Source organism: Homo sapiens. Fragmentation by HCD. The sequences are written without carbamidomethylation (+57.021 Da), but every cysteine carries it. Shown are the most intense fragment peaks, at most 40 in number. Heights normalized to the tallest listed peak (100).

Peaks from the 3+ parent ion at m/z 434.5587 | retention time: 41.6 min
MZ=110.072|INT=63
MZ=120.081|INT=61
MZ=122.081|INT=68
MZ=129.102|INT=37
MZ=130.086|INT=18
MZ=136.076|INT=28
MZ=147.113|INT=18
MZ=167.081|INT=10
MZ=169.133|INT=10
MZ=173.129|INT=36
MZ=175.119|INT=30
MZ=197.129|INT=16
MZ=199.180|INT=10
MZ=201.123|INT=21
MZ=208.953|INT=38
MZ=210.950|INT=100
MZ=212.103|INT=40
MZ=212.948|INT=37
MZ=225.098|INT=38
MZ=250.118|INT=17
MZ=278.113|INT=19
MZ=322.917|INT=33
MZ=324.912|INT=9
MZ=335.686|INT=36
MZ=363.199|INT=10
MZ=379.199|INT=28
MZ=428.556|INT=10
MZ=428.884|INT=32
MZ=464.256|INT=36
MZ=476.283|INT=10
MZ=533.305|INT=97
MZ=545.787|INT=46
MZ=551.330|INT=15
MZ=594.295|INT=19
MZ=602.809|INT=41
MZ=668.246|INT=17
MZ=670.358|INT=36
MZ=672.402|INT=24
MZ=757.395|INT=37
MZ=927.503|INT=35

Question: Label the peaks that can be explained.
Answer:
175.119: y1+ +R
363.199: y3+ +TS
476.283: y4+ +L
533.305: y5+ +G
670.358: y6+ +H
335.686: y6++
757.395: y7+ +S
379.199: y7++
927.503: y9+ +GL
464.256: y9++
545.787: y10++ +Y
602.809: y11++ +N
212.103: b2+ +PN
594.295: y11-NH3++
428.556: p-H2O+++
428.884: p-NH3+++
173.129: internal LS-CO
201.123: internal LS
225.098: internal SH
250.118: internal NY-CO
278.113: internal NY
110.072: H immonium
136.076: Y immonium

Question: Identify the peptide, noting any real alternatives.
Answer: PNYGLSHGLTSR
Confidence in the match: firm, 99%

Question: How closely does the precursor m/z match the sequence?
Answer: By calculation the m/z is 434.5581, which means an error of +1.4 ppm.